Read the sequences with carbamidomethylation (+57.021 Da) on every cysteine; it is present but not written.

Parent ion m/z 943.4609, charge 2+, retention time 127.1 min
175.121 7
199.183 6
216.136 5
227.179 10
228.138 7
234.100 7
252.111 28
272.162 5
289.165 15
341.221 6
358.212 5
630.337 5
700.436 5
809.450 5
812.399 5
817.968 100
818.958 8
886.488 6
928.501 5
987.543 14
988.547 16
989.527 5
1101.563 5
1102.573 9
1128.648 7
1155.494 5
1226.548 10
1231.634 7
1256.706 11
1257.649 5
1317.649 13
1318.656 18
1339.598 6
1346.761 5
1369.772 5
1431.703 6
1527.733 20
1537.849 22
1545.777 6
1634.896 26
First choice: SALFQLAEMCLASEGMK - possible
Observed mass: 1884.907 Da
Labelled peaks: 1318.66 b12-H2O 13C, 1317.65 b12-H2O, 1339.60 y12, 1155.49 y10, 272.16 b3

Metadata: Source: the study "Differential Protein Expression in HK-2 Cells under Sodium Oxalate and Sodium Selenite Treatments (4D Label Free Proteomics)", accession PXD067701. Organism of origin: Homo sapiens. Sample conditions: strain: HK-2; material: cells. Protein digestion was performed with trypsin. Fragmentation: HCD; instrument: Q Exactive.